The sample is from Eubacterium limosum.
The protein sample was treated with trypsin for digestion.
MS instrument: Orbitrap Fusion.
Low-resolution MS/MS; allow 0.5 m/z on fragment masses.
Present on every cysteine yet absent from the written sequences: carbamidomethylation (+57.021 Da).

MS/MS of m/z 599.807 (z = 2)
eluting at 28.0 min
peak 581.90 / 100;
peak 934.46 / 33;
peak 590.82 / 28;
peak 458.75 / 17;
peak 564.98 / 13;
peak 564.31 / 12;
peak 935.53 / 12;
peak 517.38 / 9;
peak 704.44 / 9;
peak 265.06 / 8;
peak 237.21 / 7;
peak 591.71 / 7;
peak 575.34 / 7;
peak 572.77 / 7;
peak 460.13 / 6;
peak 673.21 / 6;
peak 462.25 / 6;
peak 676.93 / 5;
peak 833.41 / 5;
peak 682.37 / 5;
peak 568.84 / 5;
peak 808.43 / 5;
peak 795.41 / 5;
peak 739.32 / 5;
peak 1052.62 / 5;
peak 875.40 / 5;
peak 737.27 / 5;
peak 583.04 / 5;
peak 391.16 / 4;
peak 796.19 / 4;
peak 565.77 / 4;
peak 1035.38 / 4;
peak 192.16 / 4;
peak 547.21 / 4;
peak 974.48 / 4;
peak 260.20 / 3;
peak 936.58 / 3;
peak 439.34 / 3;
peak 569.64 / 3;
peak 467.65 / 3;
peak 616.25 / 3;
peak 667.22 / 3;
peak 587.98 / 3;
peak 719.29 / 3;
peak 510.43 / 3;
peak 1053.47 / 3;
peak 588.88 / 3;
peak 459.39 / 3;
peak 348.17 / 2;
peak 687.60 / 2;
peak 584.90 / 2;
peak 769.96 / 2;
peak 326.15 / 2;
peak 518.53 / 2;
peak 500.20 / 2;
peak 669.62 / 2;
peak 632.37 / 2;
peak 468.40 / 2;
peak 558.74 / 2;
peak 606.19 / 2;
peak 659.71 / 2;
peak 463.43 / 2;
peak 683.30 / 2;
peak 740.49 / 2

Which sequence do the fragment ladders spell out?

The neutral mass is 1197.599 Da for the 2+ precursor at m/z 599.807.

y ions: C-terminus first, starting mass water plus a proton (19.018):
y2 260.20: +241.18 = possibly K/Q + L/I
y3 391.16: +130.96 = M
y4 462.25: +71.09 = A
y5 575.34: +113.09 = L/I
y6 704.44: +129.10 = E
y7 833.41: +128.97 = E
y8 934.46: +101.05 = T
Going from the last y ion to the whole peptide (MH+): 264.15 = possibly T + Y

b-ion ladder, read starting at the N-terminus, from a single proton (1.007):
b2 265.06: +264.05 = possibly T + Y
b? 737.27: +472.21 = a gap that this step does not resolve
b? 808.43: +71.16 = A
b? 1052.62: +244.19 = possibly D + E, or F + P, or L/I + M, or M(+15.99) + P
Subtracting water and the last b ion from MH+: 127.98 = K/Q

Across the two ladders, b 1052.62 to the complement of y 260.20: 113.21 = L/I

Sequence with mass gaps: [264.05]TEELAML(K/Q). Read L as L or I.

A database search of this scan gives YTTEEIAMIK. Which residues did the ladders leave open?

264.05 Da is YT, whose residues add up to 264.111.
Peptide mass: 1197.595 Da (calculated).

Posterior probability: 0.99
Fragment ions: 260.20 y2; 391.16 y3; 462.25 y4; 575.34 y5; 704.44 y6; 833.41 y7; 934.46 y8; 265.06 b2; 737.27 b6; 808.43 b7; 1052.62 b9; 458.75 y8-H2O(2+); 348.17 b3-H2O; 606.19 b5-H2O; 719.29 b6-H2O; 590.82 parent-H2O(2+); 463.43 y4 13C; 935.53 y8 13C; 1053.47 b9 13C